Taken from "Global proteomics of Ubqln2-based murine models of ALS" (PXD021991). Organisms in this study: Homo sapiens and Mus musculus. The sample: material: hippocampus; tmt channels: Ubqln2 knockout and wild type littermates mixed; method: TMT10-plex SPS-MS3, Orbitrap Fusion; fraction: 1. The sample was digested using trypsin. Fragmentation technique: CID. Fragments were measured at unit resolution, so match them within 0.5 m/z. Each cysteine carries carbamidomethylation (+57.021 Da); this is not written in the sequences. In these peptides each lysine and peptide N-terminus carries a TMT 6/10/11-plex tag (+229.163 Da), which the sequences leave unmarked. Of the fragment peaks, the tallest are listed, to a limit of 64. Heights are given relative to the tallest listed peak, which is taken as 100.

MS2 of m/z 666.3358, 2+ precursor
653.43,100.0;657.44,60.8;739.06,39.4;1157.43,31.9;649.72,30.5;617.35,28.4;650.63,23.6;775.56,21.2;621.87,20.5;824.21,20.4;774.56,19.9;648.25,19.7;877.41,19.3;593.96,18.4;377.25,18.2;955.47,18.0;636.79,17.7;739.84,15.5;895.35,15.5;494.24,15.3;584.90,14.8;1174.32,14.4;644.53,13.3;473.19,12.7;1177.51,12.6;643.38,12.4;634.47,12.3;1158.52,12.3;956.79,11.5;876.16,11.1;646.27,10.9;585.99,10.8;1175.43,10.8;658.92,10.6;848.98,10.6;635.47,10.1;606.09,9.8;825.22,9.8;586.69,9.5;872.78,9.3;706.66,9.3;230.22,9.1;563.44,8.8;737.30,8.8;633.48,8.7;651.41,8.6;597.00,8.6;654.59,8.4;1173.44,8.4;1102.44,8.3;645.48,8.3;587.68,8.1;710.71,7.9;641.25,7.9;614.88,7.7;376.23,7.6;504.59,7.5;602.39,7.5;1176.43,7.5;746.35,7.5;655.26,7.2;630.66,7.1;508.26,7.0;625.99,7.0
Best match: FMTQSAFDR - very strong
Monoisotopic mass: 1330.6543 Da | Precursor mass error: +2.1 ppm | From protein: Protein TANC1 (Tanc1, Q0VGY8) | Residues: 742-750 | Taxon: Mus musculus | Order taken from the database: M2-Q4, S5-A6, F7-D8
Annotation: {"b1": 377.25, "prec-H2O++": 657.44, "b4": 737.30, "y7 or b5": 824.21, "b6-H2O": 877.41, "b6": 895.35, "y8": 955.47, "b8": 1157.43, "b8 iso1": 1158.52}